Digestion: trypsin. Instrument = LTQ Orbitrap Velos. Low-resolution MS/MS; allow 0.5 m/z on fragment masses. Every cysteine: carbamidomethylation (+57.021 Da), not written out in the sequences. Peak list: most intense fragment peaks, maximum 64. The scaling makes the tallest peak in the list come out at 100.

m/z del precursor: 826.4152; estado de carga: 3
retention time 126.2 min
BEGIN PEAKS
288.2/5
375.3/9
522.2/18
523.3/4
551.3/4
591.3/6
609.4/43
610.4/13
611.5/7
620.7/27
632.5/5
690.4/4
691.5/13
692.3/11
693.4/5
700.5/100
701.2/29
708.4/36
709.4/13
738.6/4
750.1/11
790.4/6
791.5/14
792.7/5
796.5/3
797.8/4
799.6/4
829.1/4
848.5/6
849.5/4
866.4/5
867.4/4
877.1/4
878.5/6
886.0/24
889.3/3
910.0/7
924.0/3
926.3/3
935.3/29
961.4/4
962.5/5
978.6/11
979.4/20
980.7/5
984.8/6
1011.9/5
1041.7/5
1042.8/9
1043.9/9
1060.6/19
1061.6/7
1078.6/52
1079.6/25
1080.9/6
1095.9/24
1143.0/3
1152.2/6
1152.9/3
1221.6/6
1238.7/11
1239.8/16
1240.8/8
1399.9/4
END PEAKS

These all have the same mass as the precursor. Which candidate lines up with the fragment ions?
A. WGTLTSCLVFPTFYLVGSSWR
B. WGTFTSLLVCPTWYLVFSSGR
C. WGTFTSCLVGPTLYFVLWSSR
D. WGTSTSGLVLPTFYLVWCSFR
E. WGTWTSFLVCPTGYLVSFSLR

Candidate E.

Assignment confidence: secure, 99%
Marked peaks: [(288.2, "y2+"), (375.3, "y3+"), (522.2, "y4+"), (609.4, "y5+"), (708.4, "y6+"), (1041.7, "y9+"), (1239.8, "y11+"), (620.7, "y11++"), (1399.9, "y12+"), (700.5, "y12++"), (750.1, "y13++"), (632.5, "b5+"), (866.4, "b7+"), (979.4, "b8+"), (1078.6, "b9+"), (1238.7, "b10+"), (829.1, "b14++"), (935.3, "b16++"), (978.6, "b17++"), (1095.9, "b19++"), (1152.2, "b20++"), (591.3, "y5-H2O+"), (690.4, "y6-H2O+"), (848.5, "b7-H2O+"), (961.4, "b8-H2O+"), (1060.6, "b9-H2O+"), (738.6, "b13-H2O++"), (691.5, "y12-H2O++ or y6-NH3+"), (523.3, "y4+ isotope"), (610.4, "y5+ isotope"), (709.4, "y6+ isotope"), (1061.6, "b9-H2O+ isotope"), (1079.6, "b9+ isotope"), (1240.8, "y11+ isotope")]